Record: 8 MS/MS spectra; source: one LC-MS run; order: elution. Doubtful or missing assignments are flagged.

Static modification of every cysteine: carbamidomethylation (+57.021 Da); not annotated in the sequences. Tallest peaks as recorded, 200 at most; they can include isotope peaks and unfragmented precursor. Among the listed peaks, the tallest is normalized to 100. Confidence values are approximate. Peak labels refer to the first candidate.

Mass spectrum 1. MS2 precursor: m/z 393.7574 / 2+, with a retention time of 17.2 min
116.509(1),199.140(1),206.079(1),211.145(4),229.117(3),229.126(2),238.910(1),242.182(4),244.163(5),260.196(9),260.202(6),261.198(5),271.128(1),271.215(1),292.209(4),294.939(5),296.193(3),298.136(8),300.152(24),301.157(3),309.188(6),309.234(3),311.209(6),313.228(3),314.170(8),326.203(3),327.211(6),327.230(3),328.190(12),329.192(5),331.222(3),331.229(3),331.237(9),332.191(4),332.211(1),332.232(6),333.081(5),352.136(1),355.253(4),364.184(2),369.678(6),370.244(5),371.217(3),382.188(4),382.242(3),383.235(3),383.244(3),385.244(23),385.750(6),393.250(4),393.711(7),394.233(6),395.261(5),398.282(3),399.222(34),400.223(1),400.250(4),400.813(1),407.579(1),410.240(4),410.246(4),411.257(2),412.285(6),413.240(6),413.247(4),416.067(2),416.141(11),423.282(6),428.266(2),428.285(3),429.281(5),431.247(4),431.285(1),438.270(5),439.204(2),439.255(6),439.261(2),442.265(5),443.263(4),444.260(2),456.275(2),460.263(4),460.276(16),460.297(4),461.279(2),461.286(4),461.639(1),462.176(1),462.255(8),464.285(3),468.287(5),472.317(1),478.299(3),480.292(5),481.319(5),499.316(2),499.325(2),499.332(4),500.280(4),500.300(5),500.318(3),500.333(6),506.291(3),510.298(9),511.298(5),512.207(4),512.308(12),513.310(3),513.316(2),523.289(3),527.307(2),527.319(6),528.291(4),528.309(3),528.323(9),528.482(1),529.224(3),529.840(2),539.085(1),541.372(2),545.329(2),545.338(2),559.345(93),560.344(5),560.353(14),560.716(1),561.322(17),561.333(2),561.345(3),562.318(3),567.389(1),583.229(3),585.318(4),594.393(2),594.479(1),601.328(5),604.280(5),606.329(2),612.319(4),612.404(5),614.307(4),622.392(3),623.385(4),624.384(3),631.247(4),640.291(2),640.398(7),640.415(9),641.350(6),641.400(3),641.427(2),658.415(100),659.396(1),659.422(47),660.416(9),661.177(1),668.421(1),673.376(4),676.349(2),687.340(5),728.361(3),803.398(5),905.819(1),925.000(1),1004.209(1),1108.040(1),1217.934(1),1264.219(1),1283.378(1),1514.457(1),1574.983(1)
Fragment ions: y2 (260.196) | y3 (331.237) | y4 (460.276) | y5 (559.345) | y6 (658.415) | b4 (456.275) | b5 (527.319) | b6 (640.398) | y4-H2O (442.265) | b2-NH3 (211.145) | b3-H2O (309.234) | b4-H2O (438.270) | b4-NH3 (439.255) | b5-NH3 (510.298) | b6-H2O (622.392) | b6-NH3 (623.385) | a4 (428.285) | a5 (499.325) | a6 (612.404) | parent-NH3++ (385.244) | internal VE (229.117) | internal EAL (314.170) | internal VVEA (399.222) | internal VEAL (413.240) | internal VVEA iso1 (400.223) | y4 iso1 (461.279) | b5-NH3 iso1 (511.298) | y5 iso1 (560.344) | y5 iso1 (560.353) | b6-NH3 iso1 (624.384) | b6 iso1 (641.400) | y6 iso1 (659.422)
Top candidate: KVVEALK
Confidence: 0.95
Could also be: none found
Calculated monoisotopic mass: 785.5011 Da
Mass error: -1.1 ppm
Intensity explained: 47%
Observed mass: 785.500 Da

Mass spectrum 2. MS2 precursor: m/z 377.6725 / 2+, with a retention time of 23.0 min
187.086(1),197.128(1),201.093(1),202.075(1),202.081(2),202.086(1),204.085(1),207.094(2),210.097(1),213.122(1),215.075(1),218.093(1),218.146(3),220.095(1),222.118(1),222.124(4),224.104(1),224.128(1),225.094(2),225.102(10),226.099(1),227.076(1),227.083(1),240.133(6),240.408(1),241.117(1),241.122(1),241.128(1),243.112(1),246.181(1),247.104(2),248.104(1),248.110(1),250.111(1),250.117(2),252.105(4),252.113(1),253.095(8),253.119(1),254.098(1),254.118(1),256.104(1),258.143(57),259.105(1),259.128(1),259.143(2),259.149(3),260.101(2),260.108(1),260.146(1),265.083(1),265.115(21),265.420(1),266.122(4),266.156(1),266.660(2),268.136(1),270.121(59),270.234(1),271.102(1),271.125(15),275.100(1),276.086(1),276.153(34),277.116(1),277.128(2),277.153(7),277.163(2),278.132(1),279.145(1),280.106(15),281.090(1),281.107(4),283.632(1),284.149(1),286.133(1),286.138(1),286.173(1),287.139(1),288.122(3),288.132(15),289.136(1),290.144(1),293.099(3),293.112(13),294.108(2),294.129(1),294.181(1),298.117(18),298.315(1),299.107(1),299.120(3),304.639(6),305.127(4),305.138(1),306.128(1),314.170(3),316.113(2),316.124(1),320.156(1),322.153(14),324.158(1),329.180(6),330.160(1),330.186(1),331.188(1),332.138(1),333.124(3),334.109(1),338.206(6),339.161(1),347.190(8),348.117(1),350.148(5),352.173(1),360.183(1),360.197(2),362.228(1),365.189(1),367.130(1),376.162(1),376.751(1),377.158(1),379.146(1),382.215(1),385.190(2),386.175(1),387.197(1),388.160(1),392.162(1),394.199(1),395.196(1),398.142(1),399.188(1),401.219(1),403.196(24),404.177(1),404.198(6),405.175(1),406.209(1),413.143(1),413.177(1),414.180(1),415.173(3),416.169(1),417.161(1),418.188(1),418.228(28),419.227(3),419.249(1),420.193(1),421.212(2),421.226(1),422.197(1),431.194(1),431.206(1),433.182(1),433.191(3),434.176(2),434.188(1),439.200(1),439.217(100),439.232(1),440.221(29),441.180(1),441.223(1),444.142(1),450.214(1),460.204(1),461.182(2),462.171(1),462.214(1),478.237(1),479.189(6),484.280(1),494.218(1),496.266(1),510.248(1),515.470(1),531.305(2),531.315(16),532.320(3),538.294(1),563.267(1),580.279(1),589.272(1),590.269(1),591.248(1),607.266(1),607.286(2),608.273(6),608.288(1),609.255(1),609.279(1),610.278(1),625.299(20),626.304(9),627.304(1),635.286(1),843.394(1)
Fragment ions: none
Top candidate: no peptide assigned
Observed mass: 753.330 Da

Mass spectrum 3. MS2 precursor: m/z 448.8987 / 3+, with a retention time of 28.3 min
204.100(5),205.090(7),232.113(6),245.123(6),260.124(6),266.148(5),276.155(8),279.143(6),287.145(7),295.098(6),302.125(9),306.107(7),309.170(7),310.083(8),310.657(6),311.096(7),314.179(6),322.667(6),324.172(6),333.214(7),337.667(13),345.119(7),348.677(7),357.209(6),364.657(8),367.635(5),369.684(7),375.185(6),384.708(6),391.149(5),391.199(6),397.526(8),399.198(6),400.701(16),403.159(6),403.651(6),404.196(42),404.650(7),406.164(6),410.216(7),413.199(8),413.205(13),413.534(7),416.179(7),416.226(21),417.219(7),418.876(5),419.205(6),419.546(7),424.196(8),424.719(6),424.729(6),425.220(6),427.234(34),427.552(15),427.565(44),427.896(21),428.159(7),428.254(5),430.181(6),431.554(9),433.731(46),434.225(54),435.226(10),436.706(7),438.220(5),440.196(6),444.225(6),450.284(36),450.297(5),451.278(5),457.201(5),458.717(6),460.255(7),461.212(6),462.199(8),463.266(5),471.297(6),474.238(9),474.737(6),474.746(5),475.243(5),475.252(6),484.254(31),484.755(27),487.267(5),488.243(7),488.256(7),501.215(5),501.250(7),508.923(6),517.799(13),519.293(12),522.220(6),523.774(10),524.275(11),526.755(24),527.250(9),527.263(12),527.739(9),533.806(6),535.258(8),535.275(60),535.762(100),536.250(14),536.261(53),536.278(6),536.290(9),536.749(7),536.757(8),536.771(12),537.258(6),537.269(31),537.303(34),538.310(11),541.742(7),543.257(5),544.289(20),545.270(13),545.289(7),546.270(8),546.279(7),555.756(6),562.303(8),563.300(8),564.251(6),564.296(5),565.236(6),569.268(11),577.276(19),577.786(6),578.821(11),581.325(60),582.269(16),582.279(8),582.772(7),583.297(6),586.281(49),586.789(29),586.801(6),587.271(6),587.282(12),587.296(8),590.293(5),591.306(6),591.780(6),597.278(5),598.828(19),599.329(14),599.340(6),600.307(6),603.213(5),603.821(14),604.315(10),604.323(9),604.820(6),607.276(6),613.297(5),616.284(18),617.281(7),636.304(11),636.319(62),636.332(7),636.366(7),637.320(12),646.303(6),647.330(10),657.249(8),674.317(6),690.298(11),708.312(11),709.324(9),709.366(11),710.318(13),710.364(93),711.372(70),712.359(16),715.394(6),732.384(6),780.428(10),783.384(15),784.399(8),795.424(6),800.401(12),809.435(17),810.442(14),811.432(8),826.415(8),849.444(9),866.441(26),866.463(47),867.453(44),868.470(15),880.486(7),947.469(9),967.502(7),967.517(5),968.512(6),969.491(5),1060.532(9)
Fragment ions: y2 (276.155) | y4 (434.225) | y5 (535.275) | y6 (636.319) | y7 (783.384) | b3 (314.179) | b5 (562.303) | b6 (709.366) | y10-H2O++ (535.762) | y10-NH3++ (536.250) | y11-NH3++ (600.307) | b4-NH3 (444.225) | b5-H2O (544.289) | b5-NH3 (545.270) | b10-NH3++ (526.755) | internal TSA (260.124) | y4 iso1 (435.226) | y10-H2O++ iso1 (536.261) | b5-H2O iso1 (545.289) | b5-NH3 iso1 (546.270) | y6 iso1 (637.320)
Top candidate: QKGFTFTTSAEK
Confidence: 0.75
Could also be: none found
Observed mass: 1343.674 Da
Further peaks fit a co-eluting peptide: M(+15.99)YRPGSVGFVSK, 3+, precursor 448.56. Ions: y3 (333.214) | y5 (537.303) | b6 (708.312) | y8 (780.428)

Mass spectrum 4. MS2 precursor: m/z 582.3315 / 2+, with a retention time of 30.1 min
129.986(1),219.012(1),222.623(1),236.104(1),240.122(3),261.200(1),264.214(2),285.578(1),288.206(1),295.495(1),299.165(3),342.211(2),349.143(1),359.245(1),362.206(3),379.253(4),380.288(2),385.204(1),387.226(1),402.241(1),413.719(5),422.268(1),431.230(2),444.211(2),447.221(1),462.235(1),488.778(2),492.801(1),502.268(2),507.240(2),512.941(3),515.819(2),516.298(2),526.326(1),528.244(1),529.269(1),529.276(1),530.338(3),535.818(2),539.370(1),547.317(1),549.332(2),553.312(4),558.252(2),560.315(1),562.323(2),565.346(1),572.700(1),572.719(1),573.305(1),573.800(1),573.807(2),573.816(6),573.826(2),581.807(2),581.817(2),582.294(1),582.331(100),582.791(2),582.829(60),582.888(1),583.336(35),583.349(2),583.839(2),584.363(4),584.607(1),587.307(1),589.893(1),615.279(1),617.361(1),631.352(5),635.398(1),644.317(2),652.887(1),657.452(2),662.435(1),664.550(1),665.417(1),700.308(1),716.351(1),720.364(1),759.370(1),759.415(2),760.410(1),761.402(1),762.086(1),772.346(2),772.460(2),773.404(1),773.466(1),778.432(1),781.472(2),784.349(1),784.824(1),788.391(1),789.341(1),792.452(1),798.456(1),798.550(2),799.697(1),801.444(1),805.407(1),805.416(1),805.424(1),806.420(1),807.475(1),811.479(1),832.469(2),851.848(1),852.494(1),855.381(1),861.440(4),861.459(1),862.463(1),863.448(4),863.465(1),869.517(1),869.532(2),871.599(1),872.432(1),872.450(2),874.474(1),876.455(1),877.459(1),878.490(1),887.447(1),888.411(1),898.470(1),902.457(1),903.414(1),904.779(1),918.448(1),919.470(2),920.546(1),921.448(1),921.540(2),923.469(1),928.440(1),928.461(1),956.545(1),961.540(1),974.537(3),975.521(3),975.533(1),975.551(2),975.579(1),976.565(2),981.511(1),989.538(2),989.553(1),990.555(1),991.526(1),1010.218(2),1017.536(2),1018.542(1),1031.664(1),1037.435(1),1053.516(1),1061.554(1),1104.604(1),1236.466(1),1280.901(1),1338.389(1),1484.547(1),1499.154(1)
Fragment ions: y2 (288.206) | y3 (359.245) | y5 (635.398) | y7 (807.475) | b5 (529.276) | b7 (805.424) | b8 (876.455) | b9 (989.538) | y3-NH3 (342.211) | y8-NH3 (919.470) | b7-NH3 (788.391) | parent-NH3++ (573.816) | parent++ (582.331) | parent++ iso1 (582.829) | parent++ iso2 (583.336) | parent++ iso3 (583.839) | b7 iso1 (806.420)
Top candidate: RAETAYIALR
Confidence: 0.25
Could also be: none found
Observed mass: 1162.648 Da

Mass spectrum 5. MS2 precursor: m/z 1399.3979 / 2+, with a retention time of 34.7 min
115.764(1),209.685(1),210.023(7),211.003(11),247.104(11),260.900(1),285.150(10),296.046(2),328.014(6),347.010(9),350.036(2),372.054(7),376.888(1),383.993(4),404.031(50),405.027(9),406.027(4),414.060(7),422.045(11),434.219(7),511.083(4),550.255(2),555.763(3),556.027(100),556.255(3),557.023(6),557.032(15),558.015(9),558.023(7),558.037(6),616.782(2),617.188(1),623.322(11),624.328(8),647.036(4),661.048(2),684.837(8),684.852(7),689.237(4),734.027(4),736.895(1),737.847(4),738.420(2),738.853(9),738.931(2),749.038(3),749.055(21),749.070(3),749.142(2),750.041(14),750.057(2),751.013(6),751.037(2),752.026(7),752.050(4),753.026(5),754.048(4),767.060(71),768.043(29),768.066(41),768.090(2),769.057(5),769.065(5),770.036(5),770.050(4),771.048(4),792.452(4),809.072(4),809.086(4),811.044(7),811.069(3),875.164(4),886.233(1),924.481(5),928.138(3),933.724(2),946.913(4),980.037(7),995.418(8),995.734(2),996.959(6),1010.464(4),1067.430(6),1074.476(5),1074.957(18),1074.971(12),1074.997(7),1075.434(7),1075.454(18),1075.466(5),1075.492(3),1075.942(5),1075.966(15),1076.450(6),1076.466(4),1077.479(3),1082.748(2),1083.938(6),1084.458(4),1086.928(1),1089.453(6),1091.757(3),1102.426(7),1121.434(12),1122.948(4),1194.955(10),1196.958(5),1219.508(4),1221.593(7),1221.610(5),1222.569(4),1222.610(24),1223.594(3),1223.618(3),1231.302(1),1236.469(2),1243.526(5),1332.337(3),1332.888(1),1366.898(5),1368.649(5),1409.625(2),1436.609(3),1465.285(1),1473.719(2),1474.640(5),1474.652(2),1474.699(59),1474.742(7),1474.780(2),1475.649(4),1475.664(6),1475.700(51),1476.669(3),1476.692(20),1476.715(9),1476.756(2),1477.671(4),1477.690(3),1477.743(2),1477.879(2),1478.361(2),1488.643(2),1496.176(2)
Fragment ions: none
Top candidate: unknown
Observed mass: 2796.781 Da

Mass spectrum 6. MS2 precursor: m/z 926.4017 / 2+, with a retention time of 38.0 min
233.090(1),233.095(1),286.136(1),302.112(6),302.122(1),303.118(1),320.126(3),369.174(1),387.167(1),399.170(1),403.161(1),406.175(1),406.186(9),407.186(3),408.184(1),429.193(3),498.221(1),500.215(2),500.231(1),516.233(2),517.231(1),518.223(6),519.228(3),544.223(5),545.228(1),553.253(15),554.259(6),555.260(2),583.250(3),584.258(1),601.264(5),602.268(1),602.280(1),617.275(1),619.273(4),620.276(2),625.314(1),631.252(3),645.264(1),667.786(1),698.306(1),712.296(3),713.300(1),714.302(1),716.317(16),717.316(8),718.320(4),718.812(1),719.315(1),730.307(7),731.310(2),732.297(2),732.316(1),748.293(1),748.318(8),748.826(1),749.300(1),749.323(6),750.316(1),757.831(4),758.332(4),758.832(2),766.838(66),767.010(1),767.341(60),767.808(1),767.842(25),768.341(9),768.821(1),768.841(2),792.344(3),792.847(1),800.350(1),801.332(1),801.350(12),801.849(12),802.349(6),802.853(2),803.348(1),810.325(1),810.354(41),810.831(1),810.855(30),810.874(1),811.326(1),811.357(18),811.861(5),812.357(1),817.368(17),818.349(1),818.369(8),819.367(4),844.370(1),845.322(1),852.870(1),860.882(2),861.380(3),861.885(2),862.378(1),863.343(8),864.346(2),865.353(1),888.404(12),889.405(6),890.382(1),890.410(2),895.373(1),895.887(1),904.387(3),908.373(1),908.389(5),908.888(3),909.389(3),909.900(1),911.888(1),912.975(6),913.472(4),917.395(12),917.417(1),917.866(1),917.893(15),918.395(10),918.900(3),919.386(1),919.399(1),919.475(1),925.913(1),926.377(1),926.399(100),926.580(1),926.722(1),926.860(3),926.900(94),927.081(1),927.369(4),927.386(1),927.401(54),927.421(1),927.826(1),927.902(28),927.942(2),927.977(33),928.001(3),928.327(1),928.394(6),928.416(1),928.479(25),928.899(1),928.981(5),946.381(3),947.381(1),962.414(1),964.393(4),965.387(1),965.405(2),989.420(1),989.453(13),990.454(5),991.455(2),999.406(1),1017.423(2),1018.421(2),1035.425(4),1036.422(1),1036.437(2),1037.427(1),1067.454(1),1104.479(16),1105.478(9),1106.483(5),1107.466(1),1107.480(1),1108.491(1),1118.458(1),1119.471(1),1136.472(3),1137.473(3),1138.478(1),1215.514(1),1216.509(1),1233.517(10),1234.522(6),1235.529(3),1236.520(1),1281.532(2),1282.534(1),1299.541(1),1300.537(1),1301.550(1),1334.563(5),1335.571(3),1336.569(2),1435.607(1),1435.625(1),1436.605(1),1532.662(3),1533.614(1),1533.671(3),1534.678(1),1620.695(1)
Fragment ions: none
Top candidate: no reliable match
Observed mass: 1850.789 Da

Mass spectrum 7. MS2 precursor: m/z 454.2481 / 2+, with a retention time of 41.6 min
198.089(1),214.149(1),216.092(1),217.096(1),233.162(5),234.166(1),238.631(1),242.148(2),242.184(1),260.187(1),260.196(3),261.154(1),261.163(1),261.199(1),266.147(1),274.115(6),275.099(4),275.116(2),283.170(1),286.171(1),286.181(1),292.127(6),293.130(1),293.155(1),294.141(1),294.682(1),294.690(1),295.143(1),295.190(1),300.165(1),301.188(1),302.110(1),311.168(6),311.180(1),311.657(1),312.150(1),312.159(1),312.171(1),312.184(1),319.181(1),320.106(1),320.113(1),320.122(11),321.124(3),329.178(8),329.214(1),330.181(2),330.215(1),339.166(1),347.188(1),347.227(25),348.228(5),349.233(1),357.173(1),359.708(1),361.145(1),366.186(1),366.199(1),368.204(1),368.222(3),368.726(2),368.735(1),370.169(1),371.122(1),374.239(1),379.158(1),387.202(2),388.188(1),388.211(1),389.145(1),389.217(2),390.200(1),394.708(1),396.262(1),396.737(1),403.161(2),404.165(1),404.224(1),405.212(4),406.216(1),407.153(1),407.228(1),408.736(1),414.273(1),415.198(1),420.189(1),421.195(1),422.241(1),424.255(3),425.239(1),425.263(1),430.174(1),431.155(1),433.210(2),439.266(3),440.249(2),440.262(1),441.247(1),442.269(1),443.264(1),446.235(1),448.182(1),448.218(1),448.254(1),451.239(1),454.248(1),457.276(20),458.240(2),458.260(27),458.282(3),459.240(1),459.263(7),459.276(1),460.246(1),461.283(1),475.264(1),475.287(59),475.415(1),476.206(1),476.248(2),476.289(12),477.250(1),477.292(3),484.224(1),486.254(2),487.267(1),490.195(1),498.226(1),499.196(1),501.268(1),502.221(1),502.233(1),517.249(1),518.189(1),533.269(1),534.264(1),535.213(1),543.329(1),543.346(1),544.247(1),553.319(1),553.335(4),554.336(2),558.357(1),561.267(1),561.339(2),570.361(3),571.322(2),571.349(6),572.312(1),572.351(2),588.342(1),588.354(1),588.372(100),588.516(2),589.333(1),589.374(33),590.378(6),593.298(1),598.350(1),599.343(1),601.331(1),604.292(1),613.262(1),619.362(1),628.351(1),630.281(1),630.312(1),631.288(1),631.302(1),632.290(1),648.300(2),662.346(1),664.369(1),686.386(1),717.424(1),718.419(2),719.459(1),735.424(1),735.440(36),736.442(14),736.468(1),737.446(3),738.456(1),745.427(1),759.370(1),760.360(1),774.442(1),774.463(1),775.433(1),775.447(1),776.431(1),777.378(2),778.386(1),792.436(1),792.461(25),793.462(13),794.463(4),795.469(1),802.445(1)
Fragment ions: none
Top candidate: not identified
Observed mass: 906.482 Da

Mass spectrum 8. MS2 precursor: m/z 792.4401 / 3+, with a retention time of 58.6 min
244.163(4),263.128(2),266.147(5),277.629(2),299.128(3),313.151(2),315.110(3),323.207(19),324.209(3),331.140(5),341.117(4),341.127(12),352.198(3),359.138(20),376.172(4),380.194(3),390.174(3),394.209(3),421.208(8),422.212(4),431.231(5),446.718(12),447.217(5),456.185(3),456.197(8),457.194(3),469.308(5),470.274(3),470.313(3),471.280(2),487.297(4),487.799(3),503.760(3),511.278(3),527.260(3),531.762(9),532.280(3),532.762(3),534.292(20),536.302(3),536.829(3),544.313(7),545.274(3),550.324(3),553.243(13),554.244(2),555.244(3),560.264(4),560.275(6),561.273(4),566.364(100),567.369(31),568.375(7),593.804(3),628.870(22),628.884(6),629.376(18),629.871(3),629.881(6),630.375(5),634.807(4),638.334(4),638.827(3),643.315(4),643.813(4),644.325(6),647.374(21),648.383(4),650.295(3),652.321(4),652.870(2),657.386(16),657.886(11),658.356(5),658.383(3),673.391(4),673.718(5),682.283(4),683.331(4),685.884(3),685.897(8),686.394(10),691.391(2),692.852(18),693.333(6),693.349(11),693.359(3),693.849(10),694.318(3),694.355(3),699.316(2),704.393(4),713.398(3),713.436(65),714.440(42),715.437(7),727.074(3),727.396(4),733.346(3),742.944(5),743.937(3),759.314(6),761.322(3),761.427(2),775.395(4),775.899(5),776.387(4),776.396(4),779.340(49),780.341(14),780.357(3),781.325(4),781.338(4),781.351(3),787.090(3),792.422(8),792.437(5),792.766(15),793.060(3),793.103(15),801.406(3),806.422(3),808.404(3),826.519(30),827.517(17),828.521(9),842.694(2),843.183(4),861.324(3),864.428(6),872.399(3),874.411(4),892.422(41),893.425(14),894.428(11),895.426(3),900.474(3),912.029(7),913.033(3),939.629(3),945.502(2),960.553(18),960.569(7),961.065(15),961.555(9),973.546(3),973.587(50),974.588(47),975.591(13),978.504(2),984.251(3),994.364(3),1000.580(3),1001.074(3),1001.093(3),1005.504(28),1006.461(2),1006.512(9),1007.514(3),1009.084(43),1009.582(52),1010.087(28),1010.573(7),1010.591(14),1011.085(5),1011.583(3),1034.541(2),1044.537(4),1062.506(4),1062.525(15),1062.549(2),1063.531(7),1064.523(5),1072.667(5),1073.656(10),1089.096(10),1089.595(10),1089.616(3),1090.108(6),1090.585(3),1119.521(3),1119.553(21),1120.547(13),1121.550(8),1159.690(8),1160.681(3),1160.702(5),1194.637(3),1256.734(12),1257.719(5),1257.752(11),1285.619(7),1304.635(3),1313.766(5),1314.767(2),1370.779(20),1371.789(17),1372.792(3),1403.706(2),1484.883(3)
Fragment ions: y2 (244.163) | y4 (469.308) | y5 (566.364) | y6 (713.436) | y7 (826.519) | y8 (973.587) | y8++ (487.297) | y9 (1072.667) | y9++ (536.829) | y10 (1159.690) | y11 (1256.734) | y11++ (628.870) | y12 (1313.766) | y12++ (657.386) | y13 (1370.779) | y13++ (685.897) | y17++ (912.029) | y18++ (960.553) | y19++ (1009.084) | y20++ (1089.096) | b3 (359.138) | b4 (456.197) | b5 (553.243) | b6 (650.295) | b7 (779.340) | b8 (892.422) | b9 (1005.504) | b10 (1062.525) | b11 (1119.553) | y19-NH3++ (1000.580) | b3-H2O (341.127) | b7-H2O (761.322) | b8-H2O (874.411) | b13-H2O (1285.619) | a3 (331.140) | a8 (864.428) | a10 (1034.541) | parent+++ (792.437) | internal PPK (323.207) | internal PPPE (421.208) | internal PSVF (431.231) | internal FPPK (470.274) | internal PPPEL (534.292) | internal PSVFI (544.313) | internal PPELL (550.324) | internal PPPELL (647.374) | internal PPK iso1 (324.209) | internal PPPE iso1 (422.212) | y4 iso1 (470.313) | y8++ iso1 (487.799) | b5 iso1 (554.244) | y5 iso1 (567.369) | y5 iso2 (568.375) | y11++ iso1 (629.376) | y11++ iso2 (629.881) | internal PPPELL iso1 (648.383) | y12++ iso1 (657.886) | y12++ iso2 (658.383) | y13++ iso1 (686.394) | y6 iso1 (714.440) | y6 iso2 (715.437) | b7 iso1 (780.341) | b7 iso2 (781.338) | parent+++ iso1 (792.766) | parent+++ iso2 (793.103) | y7 iso1 (827.517) | y7 iso2 (828.521) | b8 iso1 (893.425) | b8 iso2 (894.428) | b8 iso3 (895.426) | y8 iso1 (974.588) | y8 iso2 (975.591) | y19-NH3++ iso1 (1001.074) | b9 iso1 (1006.512) | b9 iso2 (1007.514) | y19++ iso1 (1009.582) | y19++ iso2 (1010.087) | y19++ iso3 (1010.591) | b10 iso1 (1063.531) | y20++ iso1 (1089.595) | b11 iso1 (1120.547) | b11 iso2 (1121.550) | y10 iso1 (1160.702) | y12 iso1 (1314.767) | y13 iso1 (1371.789) | y13 iso2 (1372.792)
Top candidate: PTCPPPELLGGPSVFIFPPKPK
Confidence: 0.90
Could also be: none found
Calculated monoisotopic mass: 2374.2759 Da
Mass error: +9.5 ppm
Intensity explained: 73%
Observed mass: 2374.298 Da

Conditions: The sample originates from Candidatus Lokiarchaeum ossiferum. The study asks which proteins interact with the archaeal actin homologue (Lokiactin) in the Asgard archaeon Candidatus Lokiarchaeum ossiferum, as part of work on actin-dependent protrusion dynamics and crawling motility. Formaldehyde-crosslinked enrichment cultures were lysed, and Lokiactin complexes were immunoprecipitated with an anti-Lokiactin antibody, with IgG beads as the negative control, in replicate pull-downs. Mild formaldehyde crosslinking, detergent lysis, anti-Lokiactin or IgG magnetic-bead IP; on-bead LysC/trypsin digestion, C18 StageTips; nanoLC (Aurora C18, 60 min gradient) on timsTOF HT in DDA-PASEF mode; FragPipe label-free quantification. The peptides result from digestion with trypsin. The instrument used was timsTOF HT.